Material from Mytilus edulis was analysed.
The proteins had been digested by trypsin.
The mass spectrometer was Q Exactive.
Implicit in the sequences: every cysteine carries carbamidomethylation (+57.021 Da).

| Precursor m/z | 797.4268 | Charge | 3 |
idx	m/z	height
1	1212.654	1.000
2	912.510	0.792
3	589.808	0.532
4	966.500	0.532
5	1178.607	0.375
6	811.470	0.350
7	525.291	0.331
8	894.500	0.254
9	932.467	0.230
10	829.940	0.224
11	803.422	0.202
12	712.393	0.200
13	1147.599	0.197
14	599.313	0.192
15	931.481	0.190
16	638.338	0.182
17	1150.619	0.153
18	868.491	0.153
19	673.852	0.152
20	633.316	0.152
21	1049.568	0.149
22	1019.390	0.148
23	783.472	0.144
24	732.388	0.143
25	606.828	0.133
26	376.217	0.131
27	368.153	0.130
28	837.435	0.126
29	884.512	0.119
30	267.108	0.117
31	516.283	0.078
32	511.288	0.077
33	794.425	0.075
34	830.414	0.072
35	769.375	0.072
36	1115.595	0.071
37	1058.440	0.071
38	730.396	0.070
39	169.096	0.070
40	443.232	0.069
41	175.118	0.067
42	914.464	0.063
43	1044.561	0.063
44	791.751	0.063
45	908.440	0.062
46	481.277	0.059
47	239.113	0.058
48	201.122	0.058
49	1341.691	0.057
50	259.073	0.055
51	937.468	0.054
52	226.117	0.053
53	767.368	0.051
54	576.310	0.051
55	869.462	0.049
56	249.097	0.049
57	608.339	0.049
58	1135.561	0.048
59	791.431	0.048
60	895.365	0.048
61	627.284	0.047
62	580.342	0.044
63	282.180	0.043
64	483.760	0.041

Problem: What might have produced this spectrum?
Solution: RLEAELVTHEPAIQAVQETGAK
Match confidence: very strong, 99%

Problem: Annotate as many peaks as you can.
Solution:
internal PA: 169.096
y2-NH3: 201.122
internal TH: 239.113
internal HE-H2O: 249.097
internal HE: 267.108
internal PAI: 282.180
internal THE: 368.153
y4: 376.217
internal PAIQA: 481.277
b9-H2O^2: 516.283
b9^2: 525.291
internal PAIQAV: 580.342
b10^2: 589.808
b5: 599.313
y12^2: 606.828
y6: 633.316
b11^2: 638.338
b12^2: 673.852
b6: 712.393
b13^2: 730.396
y7: 732.388
a7: 783.472
parent-NH3^3: 791.751
b14^2: 794.425
y8: 803.422
b7: 811.470
b15^2: 829.940
a8: 884.512
b8-H2O: 894.500
b8: 912.510
y9-NH3: 914.464
y9: 931.481
y10: 1044.561
b9: 1049.568
y11: 1115.595
a10: 1150.619
b10: 1178.607
y12: 1212.654
y13: 1341.691

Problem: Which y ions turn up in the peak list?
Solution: y4, y6, y7, y8, y9, y10, y11, y12 and y13.

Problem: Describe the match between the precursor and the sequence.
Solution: Compared with the calculated m/z (797.4273), the error amounts to -0.7 ppm.

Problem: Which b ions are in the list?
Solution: b5, b6, b7, b8, b9, b10, b11, b12, b13, b14 and b15.